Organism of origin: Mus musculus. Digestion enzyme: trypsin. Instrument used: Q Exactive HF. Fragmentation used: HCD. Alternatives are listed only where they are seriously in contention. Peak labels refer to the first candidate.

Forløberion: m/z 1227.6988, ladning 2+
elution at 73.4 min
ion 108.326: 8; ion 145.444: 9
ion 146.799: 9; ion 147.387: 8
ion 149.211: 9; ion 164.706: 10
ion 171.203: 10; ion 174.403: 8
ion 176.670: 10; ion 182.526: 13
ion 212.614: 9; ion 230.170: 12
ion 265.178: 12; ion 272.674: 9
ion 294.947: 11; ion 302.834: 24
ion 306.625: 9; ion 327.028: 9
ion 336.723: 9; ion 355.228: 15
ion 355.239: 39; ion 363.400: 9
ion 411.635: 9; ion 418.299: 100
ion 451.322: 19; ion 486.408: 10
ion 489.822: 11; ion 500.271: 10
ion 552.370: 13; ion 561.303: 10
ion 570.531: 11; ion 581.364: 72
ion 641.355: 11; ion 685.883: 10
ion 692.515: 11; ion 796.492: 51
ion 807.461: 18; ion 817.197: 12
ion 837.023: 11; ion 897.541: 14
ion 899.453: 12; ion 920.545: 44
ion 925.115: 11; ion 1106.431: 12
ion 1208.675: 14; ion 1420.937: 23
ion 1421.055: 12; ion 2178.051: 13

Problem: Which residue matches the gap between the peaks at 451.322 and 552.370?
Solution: Taking the difference yields 101.048, in agreement with threonine (T), residue mass 101.048.

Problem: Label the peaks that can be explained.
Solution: 451.322 -> y1; 552.370 -> y2; 796.492 -> y4; 897.541 -> y5; 418.299 -> b1; 581.364 -> b2; 807.461 -> b4; 920.545 -> b5

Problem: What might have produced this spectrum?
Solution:
#1 (tmtpro)-LYPELPSQPEVTPFTK(tmtpro) - secure

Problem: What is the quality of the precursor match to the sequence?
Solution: The expected m/z is 1227.6924, making the error +5.2 ppm.

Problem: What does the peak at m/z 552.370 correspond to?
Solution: The annotation at m/z 552.370 is y2, which stands for the last 2 residues (TK), charge 1+.

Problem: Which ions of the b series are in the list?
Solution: b1, b2, b4 and b5.